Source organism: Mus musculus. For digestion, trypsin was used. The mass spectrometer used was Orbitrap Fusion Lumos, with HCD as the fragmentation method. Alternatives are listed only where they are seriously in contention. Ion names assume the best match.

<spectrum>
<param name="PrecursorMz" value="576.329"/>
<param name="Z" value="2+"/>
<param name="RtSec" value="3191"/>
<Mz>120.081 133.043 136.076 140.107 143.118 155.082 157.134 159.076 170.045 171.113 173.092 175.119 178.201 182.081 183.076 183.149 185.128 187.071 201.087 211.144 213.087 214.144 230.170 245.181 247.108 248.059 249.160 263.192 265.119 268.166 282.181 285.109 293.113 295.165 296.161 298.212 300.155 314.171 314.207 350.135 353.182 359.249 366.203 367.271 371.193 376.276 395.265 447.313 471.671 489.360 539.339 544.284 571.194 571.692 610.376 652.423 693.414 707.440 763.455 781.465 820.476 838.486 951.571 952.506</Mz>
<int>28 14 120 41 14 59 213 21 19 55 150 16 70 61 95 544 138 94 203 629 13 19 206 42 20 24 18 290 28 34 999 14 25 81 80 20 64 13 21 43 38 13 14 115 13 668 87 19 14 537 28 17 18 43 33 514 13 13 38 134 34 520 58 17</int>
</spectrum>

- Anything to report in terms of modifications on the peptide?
  Yes - a TMT 6/10/11-plex tag on K8.

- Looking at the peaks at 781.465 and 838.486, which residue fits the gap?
  The step is 57.021; glycine (G) has residue mass 57.021 and matches it.

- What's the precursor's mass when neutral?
  Using (m/z − 1.00728) × 2, the mass is 1150.643 Da.

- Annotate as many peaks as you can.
  - 376.276: y1
- 489.360: y2
- 652.423: y3
- 781.465: y4
- 838.486: y5
- 951.571: y6
- 201.087: b2
- 314.171: b3
- 371.193: b4
- 359.249: y1-NH3
- 763.455: y4-H2O
- 820.476: y5-H2O
- 183.076: b2-H2O
- 296.161: b3-H2O
- 353.182: b4-H2O
- 173.092: a2
- 143.118: LG-CO internal
- 157.134: AL-CO internal
- 159.076: GE-CO internal
- 171.113: LG internal
- 185.128: AL internal
- 187.071: GE internal
- 265.119: EY-CO internal
- 293.113: EY internal
- 300.155: LGE internal
- 350.135: GEY internal
- 136.076: immonium Y
- 230.170: cleaved tag

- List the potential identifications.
  EALGEYLK(tmt) (confidence 99%)

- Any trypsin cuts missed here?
  It has none.

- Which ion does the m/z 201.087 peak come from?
  It is b2 at m/z 201.087: the first 2 residues (EA), charge 1+.

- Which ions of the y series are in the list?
  y1, y2, y3, y4, y5 and y6.